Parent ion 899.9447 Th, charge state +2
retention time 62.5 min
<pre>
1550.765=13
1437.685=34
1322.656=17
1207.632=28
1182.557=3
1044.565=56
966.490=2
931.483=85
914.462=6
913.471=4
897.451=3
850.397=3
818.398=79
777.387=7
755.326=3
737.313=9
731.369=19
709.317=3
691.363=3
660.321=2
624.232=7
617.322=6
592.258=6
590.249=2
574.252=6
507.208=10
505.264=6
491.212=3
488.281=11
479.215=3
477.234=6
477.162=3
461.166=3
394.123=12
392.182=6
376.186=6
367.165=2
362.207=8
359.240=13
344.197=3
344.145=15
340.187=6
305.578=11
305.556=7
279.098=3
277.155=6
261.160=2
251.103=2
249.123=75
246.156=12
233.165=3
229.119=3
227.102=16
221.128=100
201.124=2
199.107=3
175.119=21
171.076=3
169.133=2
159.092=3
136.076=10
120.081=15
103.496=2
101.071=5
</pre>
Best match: TFIDDYLLSNEELAR (99%)
Molecular formula: C80H123N19O28
Precursor error: -2.0 ppm
Explained intensity: 88%
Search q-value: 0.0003
Organism: Mus musculus
Precursor neutral mass: 1797.875 Da
Residues the ladder does not order: T1-F2
Matched peaks:
120.081 Imm-F
136.076 Imm-Y
175.119 y1
201.124 internal LS
221.128 a2
229.119 internal ID
233.165 internal FI-CO
246.156 y2
249.123 b2
251.103 internal DY-CO
261.160 internal FI
277.155 internal YL
279.098 internal DY
344.145 internal IDD
344.197 b3-H2O
359.240 y3
362.207 b3
376.186 internal FID
392.182 internal DYL
394.123 internal DDY
477.234 b4
488.281 y4
491.212 internal FIDD
505.264 internal DYLL
507.208 internal IDDY
574.252 b5-H2O
592.258 b5
617.322 y5
731.369 y6
737.313 b6-H2O
755.326 b6
818.398 y7
850.397 b7-H2O
913.471 y8-H2O
914.462 y8-NH3
931.483 y8
1044.565 y9
1182.557 b10
1207.632 y10
1322.656 y11
1437.685 y12
1550.765 y13

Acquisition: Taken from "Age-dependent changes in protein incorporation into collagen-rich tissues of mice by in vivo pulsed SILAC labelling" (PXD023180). Sampled organism(s): Mus musculus. Sample details: treatment: pulsed SILAC heavy lysine diet. Proteolysis was carried out with trypsin. The data were collected using HCD fragmentation.